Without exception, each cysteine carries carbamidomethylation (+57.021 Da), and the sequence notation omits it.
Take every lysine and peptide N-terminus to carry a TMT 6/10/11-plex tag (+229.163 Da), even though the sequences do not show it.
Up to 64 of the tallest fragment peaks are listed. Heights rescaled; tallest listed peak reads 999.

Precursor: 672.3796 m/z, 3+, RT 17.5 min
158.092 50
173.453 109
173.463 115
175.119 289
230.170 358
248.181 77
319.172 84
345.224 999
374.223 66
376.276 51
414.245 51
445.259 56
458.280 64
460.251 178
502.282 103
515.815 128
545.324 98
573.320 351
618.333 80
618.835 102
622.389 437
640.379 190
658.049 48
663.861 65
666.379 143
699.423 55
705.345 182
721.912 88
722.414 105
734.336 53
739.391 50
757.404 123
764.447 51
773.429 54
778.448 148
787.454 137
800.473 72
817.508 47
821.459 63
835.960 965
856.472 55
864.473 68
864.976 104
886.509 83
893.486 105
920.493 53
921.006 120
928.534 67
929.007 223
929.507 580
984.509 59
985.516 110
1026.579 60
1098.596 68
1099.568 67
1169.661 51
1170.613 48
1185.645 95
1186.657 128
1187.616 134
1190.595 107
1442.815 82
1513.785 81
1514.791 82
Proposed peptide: GSAGAPSVENVKN[+0.9840]GIR - 0.99
Mods: deamidation on N13
Calculated mass: 2014.1213 Da
Matched intensity: 55%
Bonds covered: 14 of 15
Neutral mass: 2014.117 Da
Order not fixed by the main ion series: P6-S7
Ion assignments: y1-NH3 (158.092), y1 (175.119), intact tag (230.170), y3 (345.224), b2 (374.223), b3 (445.259), y4 (460.251), b4 (502.282), y7(2+) (515.815), a5 (545.324), b5 (573.320), parent-H2O(3+) (666.379), y11(2+) (721.912), y11(2+) 13C (722.414), b7-H2O (739.391), b7 (757.404), b12(2+) (778.448), y5 (817.508), y14(2+) (821.459), b13(2+) (835.960), b8 (856.472), b14(2+) (864.473), y15(2+) (864.976), b15(2+) (921.006), b9 (985.516), b10 (1099.568), y11 (1442.815)

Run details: Material from Homo sapiens was analysed. The sample: material: sperm from semen; clinical group: normal. The peptides result from digestion with trypsin. Setup: Orbitrap Fusion, HCD.